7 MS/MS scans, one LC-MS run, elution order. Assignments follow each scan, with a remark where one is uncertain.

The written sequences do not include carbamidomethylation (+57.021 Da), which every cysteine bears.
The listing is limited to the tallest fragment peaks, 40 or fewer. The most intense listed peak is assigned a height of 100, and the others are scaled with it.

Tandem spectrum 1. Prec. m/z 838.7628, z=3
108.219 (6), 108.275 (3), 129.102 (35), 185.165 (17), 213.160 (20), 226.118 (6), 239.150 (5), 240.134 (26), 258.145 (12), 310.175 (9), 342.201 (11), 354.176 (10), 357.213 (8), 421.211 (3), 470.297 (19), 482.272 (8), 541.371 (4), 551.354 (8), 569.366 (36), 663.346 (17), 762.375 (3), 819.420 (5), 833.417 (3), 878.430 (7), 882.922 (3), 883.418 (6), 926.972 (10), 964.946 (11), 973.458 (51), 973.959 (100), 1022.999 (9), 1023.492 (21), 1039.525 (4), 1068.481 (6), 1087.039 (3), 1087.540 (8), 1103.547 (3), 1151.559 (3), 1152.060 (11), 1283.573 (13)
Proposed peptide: VLEKVPAGNRASNQGN[+0.9840]SQPQQKY, outside chance, 35% / VLEKVPAGNRASN[+0.9840]QGNSQPQQKY, outside chance, 25% / VLEKVPAGN[+0.9840]RASNQGNSQPQQKY, outside chance, 20% / VLEKVPAGNRASNQ[+0.9840]GNSQPQQKY, outside chance, 5%
Positional isomers that this scan does not fully resolve.
Protein match: Rap guanine nucleotide exchange factor 4 (RAPGEF4, Q8WZA2)
Species: Homo sapiens
Peak assignments, assuming the first: a2 = 185.165, b2 = 213.160, int(QP) = 226.118, int(EK-H2O) = 240.134, int(EK) = 258.145, y2 = 310.175, b3 = 342.201, int(QPQ) = 354.176, int(EKV) = 357.213, y3-NH3 = 421.211, b4 = 470.297, int(PQQK) = 482.272, a5 = 541.371, b5-H2O = 551.354, b5 = 569.366, y5 = 663.346, y7 = 878.430, y18-NH3^2 = 964.946, y18^2 = 973.458, y18^2 iso1 = 973.959, y19^2 = 1022.999, y19^2 iso1 = 1023.492, y20^2 = 1087.039, y20^2 iso1 = 1087.540, y21^2 = 1151.559

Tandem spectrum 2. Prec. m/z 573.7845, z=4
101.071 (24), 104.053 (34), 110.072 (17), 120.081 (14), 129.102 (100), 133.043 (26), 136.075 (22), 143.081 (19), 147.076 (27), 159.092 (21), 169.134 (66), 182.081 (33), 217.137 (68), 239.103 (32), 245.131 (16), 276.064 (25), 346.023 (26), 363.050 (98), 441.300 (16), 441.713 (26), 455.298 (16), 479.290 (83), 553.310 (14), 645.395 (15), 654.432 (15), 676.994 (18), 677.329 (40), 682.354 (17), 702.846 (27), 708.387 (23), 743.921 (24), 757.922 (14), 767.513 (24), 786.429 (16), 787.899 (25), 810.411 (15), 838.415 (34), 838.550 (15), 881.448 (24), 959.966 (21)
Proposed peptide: IMQNETGISHDAIAQESKRY as its M+1 isotope, secure, 99%
Theoretical neutral mass: 2290.1012 Da
Protein match: Zinc finger CCCH domain-containing protein 7A (ZC3H7A, Q8IWR0)
Species: Homo sapiens
Residues the ladder does not order: I1-M2, N4-T6, G7-I8, S9-I13, S17-R19
Peak assignments: Imm-Q = 101.071, Imm-M = 104.053, Imm-H = 110.072, Imm-Y = 136.075, y1 = 182.081, a2 = 217.137, b2 = 245.131, y4 = 553.310, y5 = 682.354, y12^2 = 702.846, y14^2 = 787.899, y6 = 810.411, y7 = 881.448, y17^2 = 959.966

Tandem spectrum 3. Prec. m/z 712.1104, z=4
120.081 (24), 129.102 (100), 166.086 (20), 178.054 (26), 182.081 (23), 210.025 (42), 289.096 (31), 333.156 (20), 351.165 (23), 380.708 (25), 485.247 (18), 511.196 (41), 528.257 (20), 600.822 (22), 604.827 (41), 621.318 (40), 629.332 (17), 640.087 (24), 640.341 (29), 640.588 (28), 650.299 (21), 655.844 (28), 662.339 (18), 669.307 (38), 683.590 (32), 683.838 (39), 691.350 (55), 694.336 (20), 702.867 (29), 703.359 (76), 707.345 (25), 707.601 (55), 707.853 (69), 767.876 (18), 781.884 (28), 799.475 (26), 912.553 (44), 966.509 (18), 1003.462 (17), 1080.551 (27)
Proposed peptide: NVRDIKIGPECHDVQPPEGRSRDGL as its M+1 isotope, probable, 90%
Theoretical neutral mass: 2843.4097 Da
Protein match: Pleckstrin homology domain-containing family B member 1 (PLEKHB1, Q9UF11)
Species: Homo sapiens
Residues the ladder does not order: N1-D4, I5-I7, P9-C11, H12-D13, V14-E18, G19-L25
Peak assignments: y7^2 = 380.708, b4 = 485.247, y17^3 = 650.299, y12^2 = 655.844, y18^3 = 669.307, parent-NH3^4 = 707.601, parent-NH3^4 iso1 = 707.853, b13^2 = 767.876, y14^2 = 781.884, y18^2 = 1003.462

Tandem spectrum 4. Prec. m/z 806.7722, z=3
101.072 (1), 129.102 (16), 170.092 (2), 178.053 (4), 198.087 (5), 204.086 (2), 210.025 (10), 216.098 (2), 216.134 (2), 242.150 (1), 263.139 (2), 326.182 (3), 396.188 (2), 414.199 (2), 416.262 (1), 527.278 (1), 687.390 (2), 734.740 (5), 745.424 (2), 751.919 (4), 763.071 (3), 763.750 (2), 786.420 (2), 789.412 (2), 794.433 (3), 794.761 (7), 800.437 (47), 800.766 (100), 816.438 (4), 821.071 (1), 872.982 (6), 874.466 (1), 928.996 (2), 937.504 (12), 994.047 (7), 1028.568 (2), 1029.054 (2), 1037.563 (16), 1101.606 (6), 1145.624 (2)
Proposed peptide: QSKSIELESVRGTKESLERQL as its M+1 isotope, secure, 99%
Theoretical neutral mass: 2416.2922 Da
Protein match: Neurofilament medium polypeptide (NEFM, P07197)
Species: Homo sapiens
Residues the ladder does not order: S9-K14, S16-E18, R19-L21
Peak assignments: a1 = 101.072, b2-H2O = 198.087, b2 = 216.098, int(SK) = 216.134, y2-H2O = 242.150, b3-H2O = 326.182, b4-NH3 = 414.199, y3 = 416.262, b5-NH3 = 527.278, y19^3 = 734.740, y6 = 745.424, y13^2 = 751.919, y20^3 = 763.750, parent-H2O^3 = 800.437, parent-NH3^3 = 800.766, y14^2 = 816.438, y15^2 = 872.982, y7 = 874.466, y16-NH3^2 = 928.996, y16^2 = 937.504, y17^2 = 994.047, y18-NH3^2 = 1029.054, y18^2 = 1037.563, y19^2 = 1101.606

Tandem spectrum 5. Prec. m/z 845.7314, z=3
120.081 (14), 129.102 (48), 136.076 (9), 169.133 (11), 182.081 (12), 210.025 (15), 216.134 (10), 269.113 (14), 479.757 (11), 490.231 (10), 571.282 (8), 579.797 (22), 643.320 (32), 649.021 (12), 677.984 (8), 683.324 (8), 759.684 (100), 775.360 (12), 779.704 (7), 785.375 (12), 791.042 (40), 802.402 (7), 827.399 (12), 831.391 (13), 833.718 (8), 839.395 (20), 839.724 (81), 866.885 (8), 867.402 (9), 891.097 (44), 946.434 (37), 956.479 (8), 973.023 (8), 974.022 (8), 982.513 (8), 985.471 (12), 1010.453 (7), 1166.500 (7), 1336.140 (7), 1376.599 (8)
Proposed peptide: KETRASERAEMMELNDRFASY as its M+1 isotope, probable, 90%
Theoretical neutral mass: 2533.1690 Da
Protein match: Glial fibrillary acidic protein (GFAP, P14136)
Species: Homo sapiens
Residues the ladder does not order: K1-E2, T3-R4, A5-E7, A9-E10, M11-E13, L14-D16, R17-A19
Peak assignments: Imm-F = 120.081, Imm-Y = 136.076, y1 = 182.081, y2 = 269.113, b8^2 = 479.757, b10-NH3^2 = 571.282, b10^2 = 579.797, y5 = 643.320, y19^3 = 759.684, b13^2 = 775.360, b7-NH3 = 785.375, b7 = 802.402, parent-H2O^3 = 839.395, parent-NH3^3 = 839.724, y14^2 = 866.885, b16^2 = 946.434, y8 = 985.471, y17^2 = 1010.453, y11 = 1376.599

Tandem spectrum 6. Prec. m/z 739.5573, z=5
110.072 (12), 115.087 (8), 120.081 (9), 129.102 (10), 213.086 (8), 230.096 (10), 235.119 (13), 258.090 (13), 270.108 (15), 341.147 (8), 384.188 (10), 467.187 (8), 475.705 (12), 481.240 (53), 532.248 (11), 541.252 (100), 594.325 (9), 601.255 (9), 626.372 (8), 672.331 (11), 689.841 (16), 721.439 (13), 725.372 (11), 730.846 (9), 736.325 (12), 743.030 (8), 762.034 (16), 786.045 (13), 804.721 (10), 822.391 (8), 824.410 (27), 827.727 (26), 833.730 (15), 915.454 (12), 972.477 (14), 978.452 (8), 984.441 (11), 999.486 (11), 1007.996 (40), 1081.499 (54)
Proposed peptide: AREYTDLEVSHKSEIANAPDGAGSLPCTELPHDL as its M+1 isotope, probable, 90%
Theoretical neutral mass: 3691.7424 Da
Protein match: Reticulon-4 (RTN4, Q9NQC3)
Species: Homo sapiens
Residues the ladder does not order: A1-D6, L7-E8, V9-A16, P19-D20, A22-G23, T28-E29, H32-L34
Peak assignments: Imm-H = 110.072, int(PD) = 213.086, int(PC-CO) = 230.096, int(PH) = 235.119, int(PC) = 258.090, int(PDG) = 270.108, int(APDG) = 341.147, y3 = 384.188, y4 = 481.240, y9-H2O^2 = 532.248, y9^2 = 541.252, y5 = 594.325, b18^3 = 672.331, b6 = 736.325, b20^3 = 743.030, b21^3 = 762.034, b23^3 = 804.721, y7 = 824.410, b24^3 = 833.730, b16^2 = 915.454, b17^2 = 972.477, b8 = 978.452, y8 = 984.441, b18-NH3^2 = 999.486, b18^2 = 1007.996, y9 = 1081.499

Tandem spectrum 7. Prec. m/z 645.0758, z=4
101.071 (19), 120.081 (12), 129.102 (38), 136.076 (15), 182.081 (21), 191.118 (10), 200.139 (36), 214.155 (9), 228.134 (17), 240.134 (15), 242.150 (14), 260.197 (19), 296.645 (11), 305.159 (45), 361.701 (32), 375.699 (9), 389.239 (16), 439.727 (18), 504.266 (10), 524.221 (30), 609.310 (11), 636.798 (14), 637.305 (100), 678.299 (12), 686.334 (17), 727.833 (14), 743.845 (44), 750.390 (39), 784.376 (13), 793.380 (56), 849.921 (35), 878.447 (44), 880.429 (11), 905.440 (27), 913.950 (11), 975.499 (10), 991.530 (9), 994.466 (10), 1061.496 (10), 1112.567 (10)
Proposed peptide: SANHNILQIVDVCHDVEKDEKL as its M+1 isotope, secure, 99%
Theoretical neutral mass: 2575.2701 Da
Protein match: Probable ATP-dependent RNA helicase DDX5 (DDX5, P17844)
Species: Homo sapiens
Residues the ladder does not order: S1-N5, D15-K18, K21-L22
Peak assignments: Imm-Q = 101.071, int(NI-CO) = 200.139, int(LQ-CO) = 214.155, int(NI) = 228.134, int(LQ) = 242.150, y2 = 260.197, b7^2 = 375.699, y3 = 389.239, b8^2 = 439.727, y4 = 504.266, b5 = 524.221, a6 = 609.310, y10^2 = 636.798, b6 = 637.305, y11^2 = 686.334, y12^2 = 743.845, b7 = 750.390, y13-H2O^2 = 784.376, y13^2 = 793.380, y14^2 = 849.921, b8 = 878.447, y15-NH3^2 = 905.440, y15^2 = 913.950, y8 = 975.499, b9 = 991.530, y9 = 1112.567

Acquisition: The analysed material came from Homo sapiens. Experimental condition: material: prefrontal cortex, sarkosyl-insoluble filament extract; clinical group: FTLD-TDP type C; extract: sarkosyl-insoluble, chymotrypsin digest; fraction: 3. The digesting enzyme was chymotrypsin. The instrument was Q Exactive Plus, and the fragmentation method was HCD.